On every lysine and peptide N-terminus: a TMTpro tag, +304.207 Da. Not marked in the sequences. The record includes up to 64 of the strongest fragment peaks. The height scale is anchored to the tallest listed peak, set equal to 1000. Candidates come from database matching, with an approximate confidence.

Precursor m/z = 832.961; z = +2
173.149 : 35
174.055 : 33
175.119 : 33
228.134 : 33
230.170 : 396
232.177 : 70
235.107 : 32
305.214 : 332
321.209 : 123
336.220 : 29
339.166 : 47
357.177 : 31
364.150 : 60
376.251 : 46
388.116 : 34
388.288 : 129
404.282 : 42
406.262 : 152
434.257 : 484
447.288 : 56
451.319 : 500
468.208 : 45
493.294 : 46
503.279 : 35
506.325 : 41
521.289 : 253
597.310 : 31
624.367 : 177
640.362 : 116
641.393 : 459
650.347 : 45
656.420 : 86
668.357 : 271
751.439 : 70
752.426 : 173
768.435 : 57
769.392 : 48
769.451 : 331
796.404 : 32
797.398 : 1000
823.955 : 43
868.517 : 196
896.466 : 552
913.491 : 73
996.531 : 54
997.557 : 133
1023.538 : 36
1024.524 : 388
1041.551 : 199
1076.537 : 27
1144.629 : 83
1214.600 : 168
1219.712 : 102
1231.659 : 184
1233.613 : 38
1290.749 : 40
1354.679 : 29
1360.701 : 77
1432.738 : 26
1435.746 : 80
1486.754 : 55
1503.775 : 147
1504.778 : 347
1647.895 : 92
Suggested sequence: ESFEVQW[Trp->Kynurenin]K (90%)
PTMs: oxidation to kynurenine on W7; Chemical formula: C64[13C]14H119N13[15N]4O22; Cleavages seen: 7 of 7; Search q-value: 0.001; Protein's organism: Mus musculus; Order not fixed by the main ion series: none
Identified fragments:
228.134 VQ internal
235.107 SF internal
305.214 whole tag
339.166 EVQ-H2O internal
357.177 EVQ internal
364.150 SFE internal
406.262 a1
434.257 b1
451.319 y1
493.294 a2
503.279 b2-H2O
521.289 b2
624.367 y2-NH3
640.362 a3
641.393 y2
650.347 b3-H2O
668.357 b3
751.439 y3-H2O
752.426 y3-NH3
769.451 y3
797.398 b4
823.955 parent-H2O^2+
868.517 y4
896.466 b5
996.531 a6
997.557 y5
1024.524 b6
1144.629 y6
1214.600 b7
1231.659 y7

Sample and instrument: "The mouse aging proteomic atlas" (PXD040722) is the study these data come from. The sample analysed here came from Mus musculus. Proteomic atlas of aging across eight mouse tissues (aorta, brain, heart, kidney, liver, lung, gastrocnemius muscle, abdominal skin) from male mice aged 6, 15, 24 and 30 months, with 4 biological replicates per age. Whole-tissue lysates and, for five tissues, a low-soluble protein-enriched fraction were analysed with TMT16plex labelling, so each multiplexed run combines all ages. Enzyme: trypsin. Analysis was carried out on Orbitrap Fusion Lumos.